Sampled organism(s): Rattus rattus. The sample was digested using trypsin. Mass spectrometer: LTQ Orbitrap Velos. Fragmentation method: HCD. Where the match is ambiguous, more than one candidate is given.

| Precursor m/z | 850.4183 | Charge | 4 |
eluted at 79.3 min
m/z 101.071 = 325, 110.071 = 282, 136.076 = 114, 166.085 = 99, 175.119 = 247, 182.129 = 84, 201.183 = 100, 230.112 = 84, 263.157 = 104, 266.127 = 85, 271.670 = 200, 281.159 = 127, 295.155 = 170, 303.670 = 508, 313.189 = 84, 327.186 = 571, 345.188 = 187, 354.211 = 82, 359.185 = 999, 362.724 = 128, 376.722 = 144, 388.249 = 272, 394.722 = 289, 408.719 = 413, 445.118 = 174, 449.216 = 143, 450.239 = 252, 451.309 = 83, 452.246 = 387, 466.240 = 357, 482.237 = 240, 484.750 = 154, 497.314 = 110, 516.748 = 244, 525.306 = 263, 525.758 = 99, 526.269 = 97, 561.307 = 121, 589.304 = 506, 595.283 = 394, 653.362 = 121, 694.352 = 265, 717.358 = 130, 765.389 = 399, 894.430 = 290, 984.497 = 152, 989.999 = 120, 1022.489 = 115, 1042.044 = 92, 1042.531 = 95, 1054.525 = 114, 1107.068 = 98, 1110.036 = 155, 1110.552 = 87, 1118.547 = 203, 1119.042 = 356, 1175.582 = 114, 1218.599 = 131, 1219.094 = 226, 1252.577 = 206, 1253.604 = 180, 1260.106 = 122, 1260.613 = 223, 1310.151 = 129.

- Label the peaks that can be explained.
  immonium Q (101.071), immonium H (110.071), immonium Y (136.076), y1 (175.119), internal TQ (230.112), internal HQ (266.127), b2^2+ (295.155), b3^2+ (359.185), b4^2+ (408.719), y3-NH3 (449.216), b1 (452.246), y3 (466.240), b5^2+ (482.237), b6-H2O^2+ (516.748), b2-CH4SO (525.306), b6^2+ (525.758), b6^2+ 13C (526.269), a2 (561.307), b2 (589.304), y4 (595.283), b3-CH4SO (653.362), y5 (694.352), b3 (717.358), y6 (765.389), y7 (894.430), y8 (1022.489), y18-NH3^2+ (1110.036), y18-NH3^2+ 13C (1110.552), y18^2+ (1118.547), y18^2+ 13C (1119.042), y20^2+ (1218.599), y20^2+ 13C (1219.094), y10 (1252.577)

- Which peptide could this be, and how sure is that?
  (itraq8)-M(ox)HQVM(ox)SIEEVERILDETQEAVEYQR
Certainty: 0.99

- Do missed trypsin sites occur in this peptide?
  No cut occurred after R12, so the count is 1.

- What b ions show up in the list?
  b1, b2, b3, b4, b5 and b6.

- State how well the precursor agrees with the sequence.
  Calculated m/z: 850.4182; error: +0.1 ppm.